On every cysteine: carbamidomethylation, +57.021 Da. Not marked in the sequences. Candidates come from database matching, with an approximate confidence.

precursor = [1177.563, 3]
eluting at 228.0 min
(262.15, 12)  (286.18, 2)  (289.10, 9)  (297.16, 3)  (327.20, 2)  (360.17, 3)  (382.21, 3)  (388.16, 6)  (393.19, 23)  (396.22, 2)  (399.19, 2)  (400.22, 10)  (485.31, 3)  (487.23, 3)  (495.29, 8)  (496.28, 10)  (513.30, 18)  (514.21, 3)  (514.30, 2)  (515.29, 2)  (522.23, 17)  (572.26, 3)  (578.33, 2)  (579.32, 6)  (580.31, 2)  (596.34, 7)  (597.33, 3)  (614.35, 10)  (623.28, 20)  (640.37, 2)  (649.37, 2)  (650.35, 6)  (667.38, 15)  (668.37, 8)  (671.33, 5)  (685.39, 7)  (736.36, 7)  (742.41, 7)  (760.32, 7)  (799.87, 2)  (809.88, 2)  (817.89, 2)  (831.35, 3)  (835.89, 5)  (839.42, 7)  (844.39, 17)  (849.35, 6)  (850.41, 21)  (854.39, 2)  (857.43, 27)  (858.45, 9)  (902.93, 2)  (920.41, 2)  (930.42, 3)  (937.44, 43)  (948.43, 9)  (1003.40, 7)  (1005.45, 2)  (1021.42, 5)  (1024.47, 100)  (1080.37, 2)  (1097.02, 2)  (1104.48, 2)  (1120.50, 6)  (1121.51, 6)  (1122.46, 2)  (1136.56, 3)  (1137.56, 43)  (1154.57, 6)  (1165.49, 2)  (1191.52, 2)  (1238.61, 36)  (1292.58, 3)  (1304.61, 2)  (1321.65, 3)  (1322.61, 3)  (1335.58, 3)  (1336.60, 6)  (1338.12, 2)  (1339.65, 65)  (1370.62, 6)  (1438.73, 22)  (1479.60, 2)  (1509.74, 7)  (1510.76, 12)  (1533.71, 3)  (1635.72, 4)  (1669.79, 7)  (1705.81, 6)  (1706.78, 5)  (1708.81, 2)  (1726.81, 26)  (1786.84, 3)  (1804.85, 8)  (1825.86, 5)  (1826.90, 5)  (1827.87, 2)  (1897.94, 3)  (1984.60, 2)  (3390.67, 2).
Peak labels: {"262.15": "y2", "393.19": "y3", "522.23": "y4", "623.28": "y5", "736.36": "y6", "850.41": "y7", "937.44": "y8", "1024.47": "y9", "1137.56": "y10", "1238.61": "y11", "1339.65": "y12", "1438.73": "y13", "1669.79": "y15", "1726.81": "y16", "1825.86": "y17", "286.18": "b3", "400.22": "b4", "513.30": "b5", "614.35": "b6", "685.39": "b7", "742.41": "b8", "857.43": "b9", "1154.57": "b12", "1533.71": "b15", "1705.81": "b17", "1804.85": "b18", "360.17": "y6-NH3^2", "920.41": "y8-NH3", "1321.65": "y12-H2O", "1322.61": "y12-NH3", "1708.81": "y16-H2O", "382.21": "b4-H2O", "495.29": "b5-H2O", "496.28": "b5-NH3", "596.34": "b6-H2O", "667.38": "b7-H2O", "668.37": "b7-NH3", "839.42": "b9-H2O", "1136.56": "b12-H2O", "1786.84": "b18-H2O", "485.31": "a5", "289.10": "GCA internal", "327.20": "VNL internal", "388.16": "AVGC internal", "399.19": "PAET internal", "514.21": "PAETD internal"}
Sequence: SVVNLTAGDPAETDYTAVGCAVTTISSNLTEMSR [confident, 99%]
PTMs: only the fixed ones
Formula: C146H240N40O57S2
Calculated monoisotopic mass: 3529.6552 Da
Protein match: Talin-1 (TLN1, Q9Y490)
Residues: 556-589
Neutral mass: 3529.667 Da

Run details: The sample comes from Homo sapiens. The sample: material: peripheral blood mononuclear cell nuclear extract; treatment: none (nuclear proteome); extract: nuclear extract, FASP digest; method: label-free, SAX fractionation; fraction: SAX pH 3. Fragmentation used: HCD.